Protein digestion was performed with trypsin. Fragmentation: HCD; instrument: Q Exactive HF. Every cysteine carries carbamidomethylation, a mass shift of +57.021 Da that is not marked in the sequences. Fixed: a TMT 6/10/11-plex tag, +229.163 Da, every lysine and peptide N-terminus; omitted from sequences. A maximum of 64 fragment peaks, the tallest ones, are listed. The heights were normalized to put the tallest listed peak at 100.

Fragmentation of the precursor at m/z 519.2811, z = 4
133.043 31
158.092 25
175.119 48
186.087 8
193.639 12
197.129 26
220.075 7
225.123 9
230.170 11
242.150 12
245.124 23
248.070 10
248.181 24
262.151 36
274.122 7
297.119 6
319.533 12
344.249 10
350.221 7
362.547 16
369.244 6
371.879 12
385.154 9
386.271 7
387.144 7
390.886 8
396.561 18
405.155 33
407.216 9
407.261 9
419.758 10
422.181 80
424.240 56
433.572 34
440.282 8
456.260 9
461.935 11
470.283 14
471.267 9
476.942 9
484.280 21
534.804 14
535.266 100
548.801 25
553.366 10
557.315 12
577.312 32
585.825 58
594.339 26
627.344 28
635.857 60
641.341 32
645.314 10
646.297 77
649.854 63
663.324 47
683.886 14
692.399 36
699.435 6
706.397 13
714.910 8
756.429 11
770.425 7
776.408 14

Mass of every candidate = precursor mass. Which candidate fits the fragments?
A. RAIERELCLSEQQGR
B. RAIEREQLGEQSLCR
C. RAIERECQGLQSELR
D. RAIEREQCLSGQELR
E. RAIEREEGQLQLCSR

The answer is E. Totals of matched b and y ions: 5 for A, 10 for B, 5 for C, 5 for D and 19 for E.

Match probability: 99%
Peak assignments:
| m/z | ion |
|---|---|
| 535.266 | y4 |
| 422.181 | y3 |
| 646.297 | y5-NH3 |
| 649.854 | b9++ |
| 585.825 | b8++ |
| 175.119 | y1 |
| 663.324 | y5 |
| 262.151 | y2 |
| 433.572 | b9+++ |
| 405.155 | y3-NH3 |
| 577.312 | b8-NH3++ |
| 641.341 | b9-NH3++ |
| 133.043 | Imm-C(cam) |
| 548.801 | b7-NH3++ |
| 158.092 | y1-NH3 |
| 245.124 | y2-NH3 |
| 484.280 | b6-NH3++ |
| 776.408 | y6 |
| 706.397 | b10++ |
| 557.315 | b7++ |
| 371.879 | b7+++ |
| 242.150 | internal QL |
| 193.639 | b1++ |
| 230.170 | tag ion |
| 645.314 | y5-H2O |
| 419.758 | b5-NH3++ |
| 248.070 | internal CS |
| 553.366 | b3-NH3 |
| 471.267 | b10+++ |
| 186.087 | internal GQ |
| 390.886 | b8+++ |
| 440.282 | b2-NH3 |
| 274.122 | internal LC |
| 386.271 | b1 |
| 350.221 | b4++ |
| 770.425 | b11++ |
| 220.075 | internal CS-CO |
| 699.435 | b4 |